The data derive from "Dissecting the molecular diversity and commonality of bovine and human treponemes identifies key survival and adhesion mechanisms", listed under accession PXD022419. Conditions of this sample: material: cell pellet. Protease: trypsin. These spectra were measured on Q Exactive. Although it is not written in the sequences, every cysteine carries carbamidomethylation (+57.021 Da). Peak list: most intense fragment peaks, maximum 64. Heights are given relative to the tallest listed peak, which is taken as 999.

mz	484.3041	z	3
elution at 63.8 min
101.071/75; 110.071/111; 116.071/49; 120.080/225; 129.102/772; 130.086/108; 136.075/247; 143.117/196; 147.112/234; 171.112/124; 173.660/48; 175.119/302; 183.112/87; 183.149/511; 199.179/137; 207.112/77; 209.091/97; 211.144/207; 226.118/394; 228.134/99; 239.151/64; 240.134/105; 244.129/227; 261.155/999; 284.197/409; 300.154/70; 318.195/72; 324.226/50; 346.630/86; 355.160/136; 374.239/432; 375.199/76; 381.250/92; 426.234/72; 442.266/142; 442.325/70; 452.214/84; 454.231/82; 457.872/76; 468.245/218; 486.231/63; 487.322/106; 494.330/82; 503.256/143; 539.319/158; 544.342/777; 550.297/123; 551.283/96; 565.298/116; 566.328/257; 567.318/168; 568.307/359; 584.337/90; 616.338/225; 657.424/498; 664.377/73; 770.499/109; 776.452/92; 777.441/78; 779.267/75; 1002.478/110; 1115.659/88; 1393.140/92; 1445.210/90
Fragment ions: 261.155 y2+; 544.342 y5+; 129.102 y1-H2O+; 183.149 int(LP-CO); 657.424 y6+; 374.239 y3+; 284.197 int(LLG); 566.328 b5-H2O+; 147.112 y1+; 244.129 y2-NH3+; 120.080 b2-H2O++; 211.144 int(LP); 143.117 int(LG-CO); 567.318 b5-NH3+; 355.160 b3-NH3+; 171.112 int(LG); 770.499 y7+; 130.086 y1-NH3+; 487.322 y4+; 240.134 b2-NH3+; 228.134 int(IN); 776.452 b7-H2O+; 381.250 int(PLLG); 584.337 b5+; 454.231 b4-NH3+; 494.330 int(PLLGI); 777.441 b7-NH3+; 101.071 a1+; 239.151 b2-H2O+; 324.226 int(LPL)
Match: QKDVLPLLGIINK (confidence 99%)
Calculated mass: 1449.8919 Da | Explained intensity: 63% | Backbone bonds with an ion: 8 of 12 | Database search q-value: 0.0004 | Precursor neutral mass: 1449.890 Da